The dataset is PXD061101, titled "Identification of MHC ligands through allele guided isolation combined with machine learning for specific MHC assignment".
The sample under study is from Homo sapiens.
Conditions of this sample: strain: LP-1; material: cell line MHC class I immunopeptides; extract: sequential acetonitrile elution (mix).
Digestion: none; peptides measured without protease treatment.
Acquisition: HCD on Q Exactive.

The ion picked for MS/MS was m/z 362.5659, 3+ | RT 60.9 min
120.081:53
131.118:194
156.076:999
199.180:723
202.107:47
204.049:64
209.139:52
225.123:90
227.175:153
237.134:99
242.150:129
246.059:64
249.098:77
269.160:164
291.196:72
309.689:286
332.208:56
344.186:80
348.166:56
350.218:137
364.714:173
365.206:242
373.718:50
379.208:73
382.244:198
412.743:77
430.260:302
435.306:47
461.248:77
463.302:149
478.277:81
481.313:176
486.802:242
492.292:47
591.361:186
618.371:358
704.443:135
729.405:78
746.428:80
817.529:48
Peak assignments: 156.076 (y1) | 199.180 (a2) | 209.139 (int HV-28) | 227.175 (b2) | 237.134 (int HV) | 242.150 (int LQ) | 269.160 (y2) | 309.689 (y5^2) | 350.218 (int HVL) | 365.206 (y6-17^2) | 373.718 (y6^2) | 379.208 (int LQH) | 382.244 (y3) | 430.260 (y7^2) | 463.302 (y4-18) | 478.277 (int LQHV) | 481.313 (y4) | 486.802 (y8^2) | 492.292 (int LLQH) | 618.371 (y5) | 704.443 (b6) | 729.405 (y6-17) | 746.428 (y6) | 817.529 (b7)
Candidate sequences:
- LLLQHVLLH (confident)
PTMs: none | Calculated monoisotopic mass: 1084.6757 Da | Precursor error: +0.2 ppm | Matched intensity: 78% | Cleavages seen: 8 of 8 | Organism: Homo sapiens | Observed mass: 1084.676 Da | Order not fixed by the main ion series: none